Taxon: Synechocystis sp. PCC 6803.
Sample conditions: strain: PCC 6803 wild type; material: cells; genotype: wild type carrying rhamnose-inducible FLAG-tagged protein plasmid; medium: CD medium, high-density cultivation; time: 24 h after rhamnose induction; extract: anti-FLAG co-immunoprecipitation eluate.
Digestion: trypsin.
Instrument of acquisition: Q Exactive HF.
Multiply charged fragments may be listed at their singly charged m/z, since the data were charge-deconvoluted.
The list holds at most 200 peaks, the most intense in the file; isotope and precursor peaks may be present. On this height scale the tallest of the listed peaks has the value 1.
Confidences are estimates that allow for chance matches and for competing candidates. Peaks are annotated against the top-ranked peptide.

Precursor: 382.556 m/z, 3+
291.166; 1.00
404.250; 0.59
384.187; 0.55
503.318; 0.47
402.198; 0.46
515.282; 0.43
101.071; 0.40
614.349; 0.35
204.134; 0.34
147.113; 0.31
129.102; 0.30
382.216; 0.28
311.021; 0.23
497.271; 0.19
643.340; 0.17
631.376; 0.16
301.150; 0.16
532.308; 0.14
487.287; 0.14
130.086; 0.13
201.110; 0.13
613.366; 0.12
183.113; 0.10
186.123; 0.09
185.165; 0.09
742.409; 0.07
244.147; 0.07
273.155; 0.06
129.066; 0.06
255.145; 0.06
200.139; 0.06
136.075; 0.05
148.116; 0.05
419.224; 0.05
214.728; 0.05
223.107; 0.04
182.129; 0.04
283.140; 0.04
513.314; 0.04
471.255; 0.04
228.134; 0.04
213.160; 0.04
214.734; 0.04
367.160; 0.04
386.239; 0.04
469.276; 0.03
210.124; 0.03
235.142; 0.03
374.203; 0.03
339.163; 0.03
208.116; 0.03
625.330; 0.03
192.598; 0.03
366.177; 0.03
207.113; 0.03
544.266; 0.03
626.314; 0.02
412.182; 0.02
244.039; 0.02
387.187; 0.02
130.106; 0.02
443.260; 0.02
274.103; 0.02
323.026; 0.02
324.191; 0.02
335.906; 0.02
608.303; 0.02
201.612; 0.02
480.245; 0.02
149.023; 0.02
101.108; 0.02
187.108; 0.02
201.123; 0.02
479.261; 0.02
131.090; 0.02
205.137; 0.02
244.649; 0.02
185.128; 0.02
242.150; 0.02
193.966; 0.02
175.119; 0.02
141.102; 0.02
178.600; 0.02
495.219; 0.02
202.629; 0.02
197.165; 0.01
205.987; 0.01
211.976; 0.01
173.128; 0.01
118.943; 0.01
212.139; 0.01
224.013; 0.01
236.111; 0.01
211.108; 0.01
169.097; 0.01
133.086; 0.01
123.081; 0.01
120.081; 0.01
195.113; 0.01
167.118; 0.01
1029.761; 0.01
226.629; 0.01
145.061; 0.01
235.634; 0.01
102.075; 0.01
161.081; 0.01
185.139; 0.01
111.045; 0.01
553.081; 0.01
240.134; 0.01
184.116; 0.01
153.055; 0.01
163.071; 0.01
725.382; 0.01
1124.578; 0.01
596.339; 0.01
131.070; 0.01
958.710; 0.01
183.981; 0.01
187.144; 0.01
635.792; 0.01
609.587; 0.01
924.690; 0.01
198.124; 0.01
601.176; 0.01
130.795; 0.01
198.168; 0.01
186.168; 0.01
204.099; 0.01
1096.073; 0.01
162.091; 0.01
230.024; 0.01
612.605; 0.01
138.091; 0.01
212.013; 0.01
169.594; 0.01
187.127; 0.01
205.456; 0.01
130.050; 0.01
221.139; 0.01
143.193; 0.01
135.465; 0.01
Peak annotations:
y1: 147.113
y2: 204.134
y3: 291.166
y4: 404.250
y4^2: 202.629
y5: 503.318
y6: 631.376
b2: 186.123
b3: 301.150
b4: 402.198
b5: 515.282
b6: 643.340
b7: 742.409
y1-18: 129.102
y1-17: 130.086
y2-17: 187.108
y4-18: 386.239
y6-18: 613.366
y6-17: 614.349
b2-17: 169.097
b3-18: 283.140
b4-18: 384.187
b4-18^2: 192.598
b5-18: 497.271
b6-18: 625.330
b6-17: 626.314
b7-17: 725.382
a1: 101.108
a3: 273.155
a4: 374.203
a5: 487.287
SG internal: 145.061
IS-28 internal: 173.128
IS-18 internal: 183.113
VI-28 internal: 185.165
QV-28 internal: 200.139
IS internal: 201.123
VI internal: 213.160
QV internal: 228.134
IQ internal: 242.150
GDT internal: 274.103
GDTI internal: 387.187
Imm-Q: 101.071
Imm-Q+i: 102.075
y1-18+i: 130.106
y1+i: 148.116
IS-18 internal+i: 184.116
VI-28 internal+i: 186.168
b2+i: 187.127
y2+i: 205.137
Best hit: KGDTIQVISGK - secure, 99%
Bonds covered: 9 of 10
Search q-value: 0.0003
Source protein: Large ribosomal subunit protein uL24 (rplX, P73309)
Position in protein: 17-27
Taxon: Synechocystis sp.
Observed mass: 1144.646 Da